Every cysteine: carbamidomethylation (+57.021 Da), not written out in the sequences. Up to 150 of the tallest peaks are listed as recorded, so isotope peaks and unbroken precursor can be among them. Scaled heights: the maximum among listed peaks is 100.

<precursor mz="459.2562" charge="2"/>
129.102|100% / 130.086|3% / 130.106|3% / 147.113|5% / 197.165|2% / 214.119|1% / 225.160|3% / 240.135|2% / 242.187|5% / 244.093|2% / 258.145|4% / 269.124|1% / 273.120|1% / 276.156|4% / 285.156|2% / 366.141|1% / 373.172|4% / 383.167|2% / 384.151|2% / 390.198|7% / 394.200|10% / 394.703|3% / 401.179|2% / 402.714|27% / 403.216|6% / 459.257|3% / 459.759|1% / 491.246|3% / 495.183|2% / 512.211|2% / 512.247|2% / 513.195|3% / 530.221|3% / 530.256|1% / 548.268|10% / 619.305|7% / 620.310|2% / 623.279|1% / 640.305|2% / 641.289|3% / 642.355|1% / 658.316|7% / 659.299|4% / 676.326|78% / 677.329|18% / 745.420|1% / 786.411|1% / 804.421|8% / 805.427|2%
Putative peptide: LKGAGTNEK - 0.99
Mods: none; Molecular formula: C38H68N12O14; Theoretical neutral mass: 916.4978 Da; Precursor mass error: +0.1 ppm; Share of listed intensity explained: 91%; Bond coverage: 8 of 8; Protein match: Annexin A5 (ANXA5, P08758); Location: 100-108; Observed mass: 916.498 Da
Ions assigned:
y1-H2O: 129.102
y1-NH3: 130.086
y1-H2O 13C: 130.106
y1: 147.113
b2-NH3: 225.160
b2: 242.187
internal-NE: 244.093
y2-H2O: 258.145
internal-GTN: 273.120
y2: 276.156
y3-NH3: 373.172
y3: 390.198
y8-NH3++: 394.200
y8-NH3++ 13C: 394.703
y8++: 402.714
y8++ 13C: 403.216
precursor++: 459.257
precursor++ 13C: 459.759
y4: 491.246
y5-H2O: 530.256
y5: 548.268
y6: 619.305
y6 13C: 620.310
b7: 642.355
y7-H2O: 658.316
y7-NH3: 659.299
y7: 676.326
y7 13C: 677.329
y8-H2O: 786.411
y8: 804.421
y8 13C: 805.427

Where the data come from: Species sampled: Homo sapiens. Recorded for this sample: clinical group: histologically normal; time: fetal; material: gut; extract: basic reversed-phase peptide fractionation; method: basic reversed-phase fractionation, LTQ Orbitrap Elite; fraction: 05. Fragmented using HCD.